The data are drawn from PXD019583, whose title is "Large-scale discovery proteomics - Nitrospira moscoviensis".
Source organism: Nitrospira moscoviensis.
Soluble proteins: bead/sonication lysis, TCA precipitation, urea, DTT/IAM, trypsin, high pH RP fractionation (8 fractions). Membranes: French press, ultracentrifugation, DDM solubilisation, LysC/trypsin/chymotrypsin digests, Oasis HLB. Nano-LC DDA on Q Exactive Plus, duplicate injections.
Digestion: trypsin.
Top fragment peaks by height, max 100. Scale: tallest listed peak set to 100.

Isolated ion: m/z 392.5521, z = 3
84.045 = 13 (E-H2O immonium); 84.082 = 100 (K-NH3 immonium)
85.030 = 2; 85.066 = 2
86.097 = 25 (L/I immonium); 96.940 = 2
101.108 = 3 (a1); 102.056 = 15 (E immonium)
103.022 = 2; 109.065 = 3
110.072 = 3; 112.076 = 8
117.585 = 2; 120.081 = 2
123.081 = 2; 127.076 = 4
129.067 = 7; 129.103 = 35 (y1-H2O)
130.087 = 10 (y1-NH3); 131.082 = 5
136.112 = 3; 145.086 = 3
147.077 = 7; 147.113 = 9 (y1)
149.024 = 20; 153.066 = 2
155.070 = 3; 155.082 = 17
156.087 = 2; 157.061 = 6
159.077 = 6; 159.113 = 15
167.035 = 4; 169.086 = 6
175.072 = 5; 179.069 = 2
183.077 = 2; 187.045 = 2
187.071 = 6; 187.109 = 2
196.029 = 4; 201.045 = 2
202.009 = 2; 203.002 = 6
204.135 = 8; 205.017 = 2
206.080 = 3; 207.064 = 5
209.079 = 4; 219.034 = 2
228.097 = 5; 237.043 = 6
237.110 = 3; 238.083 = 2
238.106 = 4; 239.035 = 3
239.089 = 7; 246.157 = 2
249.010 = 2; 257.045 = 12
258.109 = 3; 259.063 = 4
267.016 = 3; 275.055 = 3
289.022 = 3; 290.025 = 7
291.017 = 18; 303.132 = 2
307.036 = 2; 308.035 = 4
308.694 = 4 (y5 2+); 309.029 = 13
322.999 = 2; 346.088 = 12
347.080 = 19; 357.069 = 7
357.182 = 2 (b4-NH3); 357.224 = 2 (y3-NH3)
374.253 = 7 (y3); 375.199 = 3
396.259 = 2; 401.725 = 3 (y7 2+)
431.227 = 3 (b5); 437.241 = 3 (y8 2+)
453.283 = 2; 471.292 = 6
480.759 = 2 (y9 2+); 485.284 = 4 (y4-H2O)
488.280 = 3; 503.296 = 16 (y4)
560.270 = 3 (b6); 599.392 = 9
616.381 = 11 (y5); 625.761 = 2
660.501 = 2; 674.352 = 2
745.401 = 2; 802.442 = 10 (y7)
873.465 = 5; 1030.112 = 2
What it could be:
- KSSAGELERAK	confident
Modified residues: none
Elemental formula: C48H86N16O18
Intensity explained: 42%
Backbone bonds with an ion: 8 of 10
Organism: Nitrospira moscoviensis
Neutral mass: 1174.634 Da